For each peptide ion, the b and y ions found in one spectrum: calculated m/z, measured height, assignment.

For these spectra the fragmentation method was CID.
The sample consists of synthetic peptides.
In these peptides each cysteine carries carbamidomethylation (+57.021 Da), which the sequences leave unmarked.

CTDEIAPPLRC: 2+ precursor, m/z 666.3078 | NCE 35
```text
335.150 [0.020] <y2>
448.234 [0.020] <y3>
506.155 [0.030] <b4>
535.769 [0.010] <y9 2+>
545.286 [0.050] <y4>
577.287 [0.040] <b10 2+>
619.239 [0.120] <b5>
642.339 [1.000] <y5>
690.276 [0.150] <b6>
713.376 [0.210] <y6>
787.329 [0.020] <b7>
826.460 [0.030] <y7>
997.466 [0.020] <b9>
```

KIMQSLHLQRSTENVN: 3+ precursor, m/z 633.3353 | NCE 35
```text
232.129 [0.010] <y2>
419.734 [0.050] <b7 2+>
476.276 [0.020] <b8 2+>
501.285 [0.010] <b4>
540.305 [0.010] <b9 2+>
576.262 [0.020] <y5>
588.317 [0.010] <b5>
599.302 [0.030] <y10 2+>
618.356 [0.060] <b10 2+>
699.360 [0.030] <y12 2+>
701.401 [0.020] <b6>
712.396 [0.030] <b12 2+>
763.390 [0.060] <y13 2+>
776.917 [0.110] <b13 2+>
819.396 [0.080] <y7>
828.910 [0.180] <y14 2+>
833.938 [0.630] <b14 2+>
838.460 [0.030] <b7>
883.473 [1.000] <b15 2+>
885.452 [0.330] <y15 2+>
947.454 [0.020] <y8>
1060.538 [0.020] <y9>
```

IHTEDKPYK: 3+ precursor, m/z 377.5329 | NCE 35
```text
147.113 [0.062] <y1>
204.118 [0.062] <y3 2+>
251.150 [0.438] <b2>
268.166 [0.188] <y4 2+>
298.637 [0.062] <b5 2+>
310.176 [0.062] <y2>
325.679 [1.000] <y5 2+>
352.198 [0.188] <b3>
362.685 [0.281] <b6 2+>
390.200 [0.094] <y6 2+>
407.229 [0.344] <y3>
411.211 [0.094] <b7 2+>
440.724 [0.969] <y7 2+>
481.241 [0.281] <b4>
492.743 [0.250] <b8 2+>
509.254 [0.750] <y8 2+>
535.324 [0.031] <y4>
596.267 [0.125] <b5>
650.351 [0.031] <y5>
```